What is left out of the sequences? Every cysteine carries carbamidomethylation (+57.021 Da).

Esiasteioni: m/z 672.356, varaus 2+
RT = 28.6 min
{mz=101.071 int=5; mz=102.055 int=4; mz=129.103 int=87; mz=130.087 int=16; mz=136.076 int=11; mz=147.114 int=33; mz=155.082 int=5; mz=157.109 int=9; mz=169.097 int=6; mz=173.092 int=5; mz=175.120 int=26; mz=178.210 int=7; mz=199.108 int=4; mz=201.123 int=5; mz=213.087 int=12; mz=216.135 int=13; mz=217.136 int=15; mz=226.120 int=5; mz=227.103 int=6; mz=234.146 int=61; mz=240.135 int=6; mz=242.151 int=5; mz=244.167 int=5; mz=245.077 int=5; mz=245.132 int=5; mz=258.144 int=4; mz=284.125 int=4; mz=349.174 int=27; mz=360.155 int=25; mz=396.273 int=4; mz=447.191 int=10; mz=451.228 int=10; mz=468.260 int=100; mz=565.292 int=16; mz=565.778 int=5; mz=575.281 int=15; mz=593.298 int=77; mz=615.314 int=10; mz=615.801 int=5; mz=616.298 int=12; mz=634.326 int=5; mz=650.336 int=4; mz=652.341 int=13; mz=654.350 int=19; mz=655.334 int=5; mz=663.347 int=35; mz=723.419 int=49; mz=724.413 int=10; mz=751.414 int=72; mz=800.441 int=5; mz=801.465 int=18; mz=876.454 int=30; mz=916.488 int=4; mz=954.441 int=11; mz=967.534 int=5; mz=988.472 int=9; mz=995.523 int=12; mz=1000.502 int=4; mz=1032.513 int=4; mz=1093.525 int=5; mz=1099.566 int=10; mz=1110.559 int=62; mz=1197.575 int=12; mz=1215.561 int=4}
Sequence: RPVDPSVPFDSK
How sure: 99%
Theoretical neutral mass: 1342.6881 Da
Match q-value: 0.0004
Peptide ends: one end was not made by the enzyme
Stretches of unproven order: R1-D4, P5-S6, P8-F9
Assignments:
147.114 → y1 +K
234.146 → y2 +S
349.174 → y3 +D
593.298 → y5 +PF
876.454 → y8 +PSV
468.260 → b4
652.341 → b6 +PS
751.414 → b7 +V
995.523 → b9 +PF
1110.559 → b10 +D
1197.575 → b11 +S
129.103 → y1-H2O
130.087 → y1-NH3
216.135 → y2-H2O
575.281 → y5-H2O
451.228 → b4-NH3
634.326 → b6-H2O
1093.525 → b10-NH3
723.419 → a7
967.534 → a9
663.347 → prec-H2O²⁺
213.087 → internal DP
217.136 → internal PF-CO
245.132 → internal PF
360.155 → internal PFD
447.191 → internal PFDS
724.413 → a7 M+1

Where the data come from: Conditions of this sample: run type: standard; material: synthetic tryptic peptide pool. Note that the data were acquired on Orbitrap Fusion ETD with HCD fragmentation. No biological sample was used; the peptides were synthesised.